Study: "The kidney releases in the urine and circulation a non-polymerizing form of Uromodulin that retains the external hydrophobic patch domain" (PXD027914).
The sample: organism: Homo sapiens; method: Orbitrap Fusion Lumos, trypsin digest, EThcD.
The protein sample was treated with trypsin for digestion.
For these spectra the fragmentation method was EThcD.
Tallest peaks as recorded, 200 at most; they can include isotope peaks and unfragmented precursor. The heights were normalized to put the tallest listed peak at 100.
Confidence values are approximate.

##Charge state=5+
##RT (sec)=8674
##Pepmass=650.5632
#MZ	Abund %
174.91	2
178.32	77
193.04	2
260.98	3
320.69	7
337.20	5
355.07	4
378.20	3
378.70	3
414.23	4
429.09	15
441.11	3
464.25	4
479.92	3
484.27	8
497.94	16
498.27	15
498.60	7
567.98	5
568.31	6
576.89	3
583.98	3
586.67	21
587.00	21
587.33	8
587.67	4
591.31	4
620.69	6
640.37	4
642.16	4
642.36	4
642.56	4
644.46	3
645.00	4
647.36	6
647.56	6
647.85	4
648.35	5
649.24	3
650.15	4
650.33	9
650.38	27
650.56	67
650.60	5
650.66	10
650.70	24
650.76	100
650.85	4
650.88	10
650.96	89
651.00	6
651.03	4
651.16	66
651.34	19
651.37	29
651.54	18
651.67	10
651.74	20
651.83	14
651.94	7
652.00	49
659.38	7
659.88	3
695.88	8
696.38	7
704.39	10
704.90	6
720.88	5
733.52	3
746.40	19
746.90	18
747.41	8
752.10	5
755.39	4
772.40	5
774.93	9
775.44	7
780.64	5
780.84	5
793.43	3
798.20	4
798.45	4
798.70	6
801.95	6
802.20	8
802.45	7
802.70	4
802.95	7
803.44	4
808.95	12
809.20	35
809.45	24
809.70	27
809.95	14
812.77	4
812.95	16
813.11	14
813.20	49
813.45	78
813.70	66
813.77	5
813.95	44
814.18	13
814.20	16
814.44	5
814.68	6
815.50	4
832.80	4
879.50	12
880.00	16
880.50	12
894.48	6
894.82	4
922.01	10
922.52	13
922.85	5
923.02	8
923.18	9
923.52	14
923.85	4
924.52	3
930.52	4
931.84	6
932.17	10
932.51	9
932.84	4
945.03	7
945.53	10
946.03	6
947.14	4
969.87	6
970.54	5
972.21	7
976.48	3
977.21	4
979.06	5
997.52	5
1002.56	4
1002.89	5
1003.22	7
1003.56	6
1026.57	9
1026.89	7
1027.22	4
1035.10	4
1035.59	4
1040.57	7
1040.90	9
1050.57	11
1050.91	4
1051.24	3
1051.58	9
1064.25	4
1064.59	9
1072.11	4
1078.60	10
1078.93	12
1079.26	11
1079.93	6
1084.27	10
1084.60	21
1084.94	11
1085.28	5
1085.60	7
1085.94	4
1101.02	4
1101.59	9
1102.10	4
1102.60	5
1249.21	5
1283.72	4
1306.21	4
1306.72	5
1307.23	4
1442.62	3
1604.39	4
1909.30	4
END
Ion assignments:
879.50: y16^2+
586.67: y16^3+
977.21: y26^3+
922.01: z17^2+
1035.10: z19^2+ +II
695.88: b11^2+
464.25: b11^3+
746.40: b12^2+ +T
497.94: b12^3+
567.98: b14^3+ +PI
337.20: c2 +RY
484.27: c3 +F
640.37: c4 +R
320.69: c4^2+
755.39: c5 +D
378.20: c5^2+
997.52: c7 +EI
591.31: c9^2+ +SP
647.85: c10^2+ +I
704.39: c11^2+ +I
945.03: c16^2+
1101.59: c19^2+ +DPT
931.84: c24^3+
1040.57: c27^3+ +LVN
815.50: z7+1
650.56: p^5+
812.95: p^4+
498.27: b12^3+ M+1
498.60: b12^3+ M+2
568.31: b14^3+ M+1
587.00: y16^3+ M+1
587.33: y16^3+ M+2
587.67: y16^3+ M+3
648.35: c10^2+ M+1
696.38: b11^2+ M+1
704.90: c11^2+ M+1
746.90: b12^2+ M+1
747.41: b12^2+ M+2
813.20: p^4+ M+1
813.45: p^4+ M+2
813.70: p^4+ M+3
880.00: y16^2+ M+1
880.50: y16^2+ M+2
922.52: z17^2+ M+1
923.02: z17^2+ M+2
923.52: z17^2+ M+3
932.17: c24^3+ M+1
932.51: c24^3+ M+2
932.84: c24^3+ M+3
945.53: c16^2+ M+1
946.03: c16^2+ M+2
1040.90: c27^3+ M+1
1102.10: c19^2+ M+1
1102.60: c19^2+ M+2
Possible sequences:
- RYFRDEISPIITPIGLDPTHPFPLLVNK	0.99
Mods: none; Precursor error: +1.2 ppm; Cleavages seen: 14 of 27; Precursor neutral mass: 3247.780 Da